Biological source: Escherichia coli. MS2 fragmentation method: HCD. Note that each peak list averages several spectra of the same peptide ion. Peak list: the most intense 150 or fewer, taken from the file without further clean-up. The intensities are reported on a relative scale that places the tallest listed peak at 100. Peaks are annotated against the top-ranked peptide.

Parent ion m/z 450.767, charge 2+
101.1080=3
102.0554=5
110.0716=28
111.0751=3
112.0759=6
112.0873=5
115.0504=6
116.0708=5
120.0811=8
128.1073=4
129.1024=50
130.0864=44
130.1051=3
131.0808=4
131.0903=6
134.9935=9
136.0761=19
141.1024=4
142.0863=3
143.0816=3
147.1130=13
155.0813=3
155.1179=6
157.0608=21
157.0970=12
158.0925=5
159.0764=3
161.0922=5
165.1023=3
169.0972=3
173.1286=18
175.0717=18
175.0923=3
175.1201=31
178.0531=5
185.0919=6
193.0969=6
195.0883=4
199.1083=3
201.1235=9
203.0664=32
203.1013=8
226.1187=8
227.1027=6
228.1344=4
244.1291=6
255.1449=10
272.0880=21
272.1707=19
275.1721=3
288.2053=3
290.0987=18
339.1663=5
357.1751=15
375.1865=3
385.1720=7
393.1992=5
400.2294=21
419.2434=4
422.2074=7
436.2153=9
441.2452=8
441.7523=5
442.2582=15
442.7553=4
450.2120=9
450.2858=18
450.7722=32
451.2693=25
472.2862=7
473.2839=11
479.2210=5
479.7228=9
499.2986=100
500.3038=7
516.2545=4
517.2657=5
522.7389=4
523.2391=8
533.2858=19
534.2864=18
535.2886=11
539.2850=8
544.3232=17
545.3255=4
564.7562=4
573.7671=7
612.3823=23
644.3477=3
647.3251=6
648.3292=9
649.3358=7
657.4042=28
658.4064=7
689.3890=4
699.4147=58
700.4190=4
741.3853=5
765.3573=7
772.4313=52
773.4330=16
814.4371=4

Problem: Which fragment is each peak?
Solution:
175.1201 → y1
288.2053 → y2
473.2839 → y4
544.3232 → y5
657.4042 → y6
772.4313 → y7
244.1291 → b2
158.0925 → y1-NH3
226.1187 → b2-H2O
227.1027 → b2-NH3
101.1080 → a1
442.2582 → precursor-NH3 2+
450.7722 → precursor 2+
112.0873 → R-NH3 immonium
442.7553 → precursor-NH3 2+ 13C
451.2693 → precursor 2+ 13C
545.3255 → y5 13C
658.4064 → y6 13C
773.4330 → y7 13C

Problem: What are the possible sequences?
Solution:
1) KDLANAIR	0.99

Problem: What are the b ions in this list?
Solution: b2.

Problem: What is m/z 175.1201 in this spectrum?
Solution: m/z 175.1201 corresponds to y1, i.e. the last residue (R), charge 1+.